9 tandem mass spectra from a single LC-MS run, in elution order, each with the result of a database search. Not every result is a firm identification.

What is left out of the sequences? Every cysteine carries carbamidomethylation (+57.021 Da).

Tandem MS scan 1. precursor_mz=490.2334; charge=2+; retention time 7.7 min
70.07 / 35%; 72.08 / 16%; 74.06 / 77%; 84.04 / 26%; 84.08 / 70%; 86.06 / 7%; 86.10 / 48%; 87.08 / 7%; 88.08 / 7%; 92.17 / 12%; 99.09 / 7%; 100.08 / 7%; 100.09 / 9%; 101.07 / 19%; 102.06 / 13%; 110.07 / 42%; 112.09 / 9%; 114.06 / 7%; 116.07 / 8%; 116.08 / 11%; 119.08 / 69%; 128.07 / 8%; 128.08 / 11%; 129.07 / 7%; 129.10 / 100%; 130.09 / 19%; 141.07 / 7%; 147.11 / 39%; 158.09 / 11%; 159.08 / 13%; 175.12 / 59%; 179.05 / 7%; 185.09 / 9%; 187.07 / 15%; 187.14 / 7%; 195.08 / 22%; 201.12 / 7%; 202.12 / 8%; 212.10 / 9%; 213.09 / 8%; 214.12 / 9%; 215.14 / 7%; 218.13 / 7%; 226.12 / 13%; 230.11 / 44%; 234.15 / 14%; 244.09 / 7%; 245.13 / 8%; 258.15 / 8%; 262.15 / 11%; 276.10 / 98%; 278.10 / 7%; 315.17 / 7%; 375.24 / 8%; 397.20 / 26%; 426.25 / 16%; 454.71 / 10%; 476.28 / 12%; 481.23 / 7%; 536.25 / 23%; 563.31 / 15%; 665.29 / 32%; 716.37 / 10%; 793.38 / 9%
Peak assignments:
mz,ion
74.06,immonium T
84.08,immonium K-NH3
175.12,y1
665.29,y5
84.04,immonium E-H2O
397.20,y6^2
536.25,y4
187.07,b2
159.08,a2
102.06,immonium E
158.09,y1-NH3
454.71,y7^2
112.09,immonium R-NH3
793.38,y6
481.23,p-H2O^2
315.17,b3
Possible identities:
1. ADKEEMTR - firm
Modified residues: none; Calculated mass: 978.4440 Da; Bonds covered: 5 of 7

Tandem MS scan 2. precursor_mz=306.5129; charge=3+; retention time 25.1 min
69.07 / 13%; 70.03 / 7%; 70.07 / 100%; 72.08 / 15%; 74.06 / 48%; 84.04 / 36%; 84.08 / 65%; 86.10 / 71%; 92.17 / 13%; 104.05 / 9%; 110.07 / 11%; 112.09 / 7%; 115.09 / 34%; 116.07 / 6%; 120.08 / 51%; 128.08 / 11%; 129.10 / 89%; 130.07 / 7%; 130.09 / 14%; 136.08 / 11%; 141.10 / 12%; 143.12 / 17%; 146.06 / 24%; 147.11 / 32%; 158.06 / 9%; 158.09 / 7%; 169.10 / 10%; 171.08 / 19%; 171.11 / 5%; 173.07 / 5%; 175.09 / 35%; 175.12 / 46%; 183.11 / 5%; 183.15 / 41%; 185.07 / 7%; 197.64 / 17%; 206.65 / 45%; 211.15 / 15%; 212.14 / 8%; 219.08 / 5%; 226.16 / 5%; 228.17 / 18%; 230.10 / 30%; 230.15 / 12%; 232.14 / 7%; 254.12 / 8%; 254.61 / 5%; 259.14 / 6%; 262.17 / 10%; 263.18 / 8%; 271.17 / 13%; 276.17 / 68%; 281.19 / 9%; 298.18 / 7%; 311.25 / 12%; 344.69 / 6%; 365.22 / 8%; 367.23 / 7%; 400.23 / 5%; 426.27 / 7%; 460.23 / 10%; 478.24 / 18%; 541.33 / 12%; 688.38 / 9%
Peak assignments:
mz,ion
70.07,immonium P
129.10,y1-H2O
86.10,immonium L/I
84.08,immonium K-NH3
74.06,y1^2
147.11,y1
478.24,y4
130.09,y1-NH3
230.15,b2
460.23,y4-H2O
104.05,immonium M
688.38,y6
212.14,b2-H2O
298.18,internal-LPS
344.69,y6^2
226.16,y2-H2O
Possible identities:
1. KTLPSM[Oxidation]PK - tentative

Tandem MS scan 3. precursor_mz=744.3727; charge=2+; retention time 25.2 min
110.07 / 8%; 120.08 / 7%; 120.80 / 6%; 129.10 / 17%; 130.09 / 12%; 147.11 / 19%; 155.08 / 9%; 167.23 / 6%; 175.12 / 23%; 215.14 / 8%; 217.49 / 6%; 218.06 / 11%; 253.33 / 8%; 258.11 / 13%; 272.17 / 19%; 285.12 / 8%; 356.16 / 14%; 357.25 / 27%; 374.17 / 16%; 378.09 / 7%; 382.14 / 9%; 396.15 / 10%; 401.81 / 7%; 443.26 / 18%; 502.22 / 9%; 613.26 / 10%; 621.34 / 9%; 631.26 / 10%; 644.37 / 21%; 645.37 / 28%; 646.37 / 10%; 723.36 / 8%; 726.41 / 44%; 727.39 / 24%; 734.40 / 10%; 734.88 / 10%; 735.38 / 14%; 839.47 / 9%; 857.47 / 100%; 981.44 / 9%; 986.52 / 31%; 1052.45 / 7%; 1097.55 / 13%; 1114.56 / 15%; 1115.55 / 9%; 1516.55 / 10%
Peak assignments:
mz,ion
857.47,y8
986.52,y9
357.25,y3
147.11,y1
129.10,y1-H2O
374.17,b5
1114.56,y10
735.38,p-H2O^2
356.16,b5-H2O
258.11,internal-QE
1097.55,y10-NH3
130.09,y1-NH3
613.26,b7-H2O
631.26,b7
502.22,b6
839.47,y8-H2O
285.12,b4-H2O
Possible identities:
1. AGSSAQEPSSQTPLK - good
Modified residues: none; Calculated mass: 1486.7264 Da; Bonds covered: 5 of 14

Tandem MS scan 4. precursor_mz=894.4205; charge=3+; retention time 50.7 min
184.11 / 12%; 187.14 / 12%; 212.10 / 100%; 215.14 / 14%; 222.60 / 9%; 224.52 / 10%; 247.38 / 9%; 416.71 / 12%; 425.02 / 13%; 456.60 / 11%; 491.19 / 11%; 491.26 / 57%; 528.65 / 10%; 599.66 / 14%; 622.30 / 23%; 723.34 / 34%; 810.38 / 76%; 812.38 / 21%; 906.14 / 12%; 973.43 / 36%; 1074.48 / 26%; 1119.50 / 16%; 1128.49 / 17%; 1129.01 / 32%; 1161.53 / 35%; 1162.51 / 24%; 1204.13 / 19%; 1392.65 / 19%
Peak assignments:
mz,ion
212.10,internal-PN
810.38,y8
491.26,y5
973.43,y9
1161.53,y11
723.34,y7
1074.48,y10
622.30,y6
1392.65,b14
1128.49,y22^2
1119.50,y22-H2O^2
215.14,b2
187.14,a2
184.11,internal-PN-CO
Possible identities:
1. TLPNPPPEEASTGTQSTYSTMGTASR - good
Modified residues: none; Calculated mass: 2680.2286 Da; Bonds covered: 10 of 25

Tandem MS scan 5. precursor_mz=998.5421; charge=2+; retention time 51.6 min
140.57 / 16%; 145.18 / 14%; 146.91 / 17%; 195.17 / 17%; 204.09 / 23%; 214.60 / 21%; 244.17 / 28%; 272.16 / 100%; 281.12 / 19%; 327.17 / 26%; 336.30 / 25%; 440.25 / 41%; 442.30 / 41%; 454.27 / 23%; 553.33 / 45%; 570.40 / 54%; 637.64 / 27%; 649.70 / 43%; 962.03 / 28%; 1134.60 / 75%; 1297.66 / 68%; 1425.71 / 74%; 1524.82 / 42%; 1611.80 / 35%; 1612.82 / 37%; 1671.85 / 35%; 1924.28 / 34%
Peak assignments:
mz,ion
272.16,b3
1134.60,y11
1425.71,y13
1297.66,y12
570.40,y5
553.33,b6-H2O
440.25,internal-DKPV
442.30,y4
244.17,a3
454.27,b5-H2O
Possible identities:
1. SALLSVQYSSTSSDKPVVK - good
Modified residues: none; Calculated mass: 1995.0524 Da; Bonds covered: 6 of 18

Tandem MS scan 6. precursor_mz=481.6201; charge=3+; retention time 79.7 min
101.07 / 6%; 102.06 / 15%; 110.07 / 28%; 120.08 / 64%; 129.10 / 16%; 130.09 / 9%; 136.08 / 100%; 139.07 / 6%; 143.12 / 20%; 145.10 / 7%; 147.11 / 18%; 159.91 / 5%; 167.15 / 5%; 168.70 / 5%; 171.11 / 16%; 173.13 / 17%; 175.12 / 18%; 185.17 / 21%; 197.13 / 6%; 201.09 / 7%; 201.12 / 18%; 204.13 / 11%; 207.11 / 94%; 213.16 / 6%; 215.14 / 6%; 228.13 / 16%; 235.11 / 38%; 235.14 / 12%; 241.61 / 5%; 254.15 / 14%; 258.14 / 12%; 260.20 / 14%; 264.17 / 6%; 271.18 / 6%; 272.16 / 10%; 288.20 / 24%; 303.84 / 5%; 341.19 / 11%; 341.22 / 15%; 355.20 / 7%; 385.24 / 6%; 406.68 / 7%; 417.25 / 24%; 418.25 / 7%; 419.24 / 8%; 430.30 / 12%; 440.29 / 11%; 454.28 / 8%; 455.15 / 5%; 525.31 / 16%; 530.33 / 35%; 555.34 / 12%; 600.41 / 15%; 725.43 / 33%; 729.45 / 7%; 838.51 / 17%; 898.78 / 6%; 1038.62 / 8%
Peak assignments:
mz,ion
136.08,immonium Y
207.11,a2
235.11,b2
725.43,y7
110.07,immonium H
143.12,internal-VA-CO
201.12,internal-SL
147.11,y1
838.51,y8
173.13,internal-SL-CO
129.10,y1-H2O
171.11,internal-VA
525.31,y5
254.15,internal-ASL-H2O
258.14,internal-VAS
555.34,y11^2
204.13,y2
341.19,y3
272.16,internal-ASL
130.09,y1-NH3
454.28,y4
1038.62,y10
197.13,internal-LT-H2O
385.24,internal-ASLL
215.14,internal-LT
Possible identities:
1. AYVASLLTVALHGK - firm
Modified residues: none; Calculated mass: 1441.8293 Da; Bonds covered: 10 of 13
Apparently also in the isolation window: IVQVVTAEAVAVLK (3+), giving b2 213.16, y2 260.20, b3 341.22, y4 430.30, b4 440.29, y6 600.41, y7 729.45

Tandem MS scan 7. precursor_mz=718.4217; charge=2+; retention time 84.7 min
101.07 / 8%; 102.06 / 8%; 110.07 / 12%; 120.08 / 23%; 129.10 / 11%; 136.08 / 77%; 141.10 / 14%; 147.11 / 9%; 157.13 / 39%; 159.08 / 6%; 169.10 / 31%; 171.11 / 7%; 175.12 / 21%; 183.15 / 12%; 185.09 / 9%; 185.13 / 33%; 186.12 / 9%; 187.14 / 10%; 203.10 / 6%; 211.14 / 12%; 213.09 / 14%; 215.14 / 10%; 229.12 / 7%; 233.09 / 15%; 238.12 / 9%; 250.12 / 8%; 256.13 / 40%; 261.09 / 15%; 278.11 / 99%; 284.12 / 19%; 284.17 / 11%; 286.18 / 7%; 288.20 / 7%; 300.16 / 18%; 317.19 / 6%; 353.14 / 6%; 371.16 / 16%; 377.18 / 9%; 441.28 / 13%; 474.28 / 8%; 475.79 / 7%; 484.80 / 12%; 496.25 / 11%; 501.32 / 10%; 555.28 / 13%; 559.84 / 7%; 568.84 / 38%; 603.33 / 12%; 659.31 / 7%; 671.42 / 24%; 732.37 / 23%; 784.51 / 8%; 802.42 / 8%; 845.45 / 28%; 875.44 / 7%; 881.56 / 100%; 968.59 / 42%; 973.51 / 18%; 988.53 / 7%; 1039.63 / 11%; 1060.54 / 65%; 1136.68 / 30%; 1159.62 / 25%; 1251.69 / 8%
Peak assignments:
mz,ion
881.56,y9
968.59,y10
256.13,internal-PAS
157.13,a2
568.84,y12^2
185.13,b2
1136.68,y12
671.42,y7
175.12,y1
284.12,internal-DPA
300.16,b3
371.16,internal-DPAS
555.28,b6
441.28,y9^2
484.80,y10^2
1039.63,y11
501.32,y5
238.12,internal-PAS-H2O
784.51,y8
475.79,y10-H2O^2
559.84,y12-H2O^2
317.19,y3
Possible identities:
1. ALDPASPLGLALAAR - firm
Modified residues: none; Calculated mass: 1434.8195 Da; Bonds covered: 10 of 14
Apparently also in the isolation window: YNVSQLEEWLR (2+), giving b2 278.11, y2 288.20, b3 377.18, y3 474.28, y4 603.33, y5 732.37, y6 845.45, y7 973.51, y8 1060.54, y9 1159.62

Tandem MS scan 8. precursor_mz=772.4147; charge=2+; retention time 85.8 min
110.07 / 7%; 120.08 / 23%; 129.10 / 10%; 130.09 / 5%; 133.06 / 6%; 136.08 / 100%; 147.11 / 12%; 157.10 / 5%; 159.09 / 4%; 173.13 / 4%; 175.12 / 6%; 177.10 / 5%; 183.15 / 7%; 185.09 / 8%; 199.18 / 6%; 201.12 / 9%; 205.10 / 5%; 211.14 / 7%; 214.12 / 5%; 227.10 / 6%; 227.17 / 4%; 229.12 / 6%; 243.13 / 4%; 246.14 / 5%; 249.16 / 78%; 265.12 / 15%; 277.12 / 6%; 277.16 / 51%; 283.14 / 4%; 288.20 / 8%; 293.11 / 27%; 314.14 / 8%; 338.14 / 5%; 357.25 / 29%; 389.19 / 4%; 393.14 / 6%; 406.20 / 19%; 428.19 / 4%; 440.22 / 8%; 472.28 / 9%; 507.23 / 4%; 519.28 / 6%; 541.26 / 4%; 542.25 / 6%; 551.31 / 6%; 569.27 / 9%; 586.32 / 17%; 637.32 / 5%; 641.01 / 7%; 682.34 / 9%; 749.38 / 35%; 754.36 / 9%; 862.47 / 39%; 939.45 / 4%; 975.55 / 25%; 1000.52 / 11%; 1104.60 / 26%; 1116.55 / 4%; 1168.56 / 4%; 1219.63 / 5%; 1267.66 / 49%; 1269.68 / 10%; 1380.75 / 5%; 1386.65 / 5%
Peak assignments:
mz,ion
136.08,immonium Y
249.16,a2
277.16,b2
1267.66,y10
862.47,y7
749.38,y6
357.25,y3
293.11,internal-YE
1104.60,y9
975.55,y8
406.20,internal-LYE
586.32,y5
265.12,internal-YE-CO
147.11,y1
129.10,y1-H2O
472.28,y4
569.27,b4
682.34,b5
440.22,b3
211.14,internal-PI
183.15,internal-PI-CO
199.18,internal-LL-CO
393.14,internal-YND
519.28,internal-LYEL
1380.75,y11
130.09,y1-NH3
227.17,internal-LL
243.13,internal-EL
Possible identities:
1. YLYELLYNDPIK - firm
Modified residues: none; Calculated mass: 1542.7970 Da; Bonds covered: 10 of 11

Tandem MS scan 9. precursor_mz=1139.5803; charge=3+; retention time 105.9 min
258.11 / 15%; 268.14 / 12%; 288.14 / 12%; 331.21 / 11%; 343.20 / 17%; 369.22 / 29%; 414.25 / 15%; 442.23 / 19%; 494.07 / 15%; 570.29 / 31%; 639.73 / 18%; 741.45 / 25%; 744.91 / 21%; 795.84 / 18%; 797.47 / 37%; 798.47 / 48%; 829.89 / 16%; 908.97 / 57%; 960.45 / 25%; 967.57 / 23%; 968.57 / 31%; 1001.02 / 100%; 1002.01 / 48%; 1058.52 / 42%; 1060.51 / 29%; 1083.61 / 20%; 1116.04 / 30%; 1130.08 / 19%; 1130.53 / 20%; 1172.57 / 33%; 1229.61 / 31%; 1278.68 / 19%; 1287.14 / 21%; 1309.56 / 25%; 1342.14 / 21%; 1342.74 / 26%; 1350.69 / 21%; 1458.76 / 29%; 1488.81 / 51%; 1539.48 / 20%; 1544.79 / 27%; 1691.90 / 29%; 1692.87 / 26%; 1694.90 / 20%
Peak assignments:
mz,ion
1001.02,y19^2
908.97,y17^2
1488.81,y14
1058.52,y20^2
1172.57,y22^2
570.29,b5
1116.04,y21^2
960.45,b8
1342.14,y25-NH3^2
1350.69,y25^2
744.91,y14^2
1278.68,y12
442.23,b4
343.20,y3
258.11,internal-EQ
414.25,y4
Possible identities:
1. ALEQQFQDILDDPSPACPLEEHLAALTAAPR - good
Modified residues: only the fixed ones; Calculated mass: 3415.6718 Da; Bonds covered: 13 of 30

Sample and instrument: The sample was sourced from Mus musculus. Recorded for this sample: material: brain tryptic digest; dose: 100 ng peptide injected. The enzyme used for digestion was trypsin. The mass spectrometer used was Q Exactive, with HCD as the fragmentation method.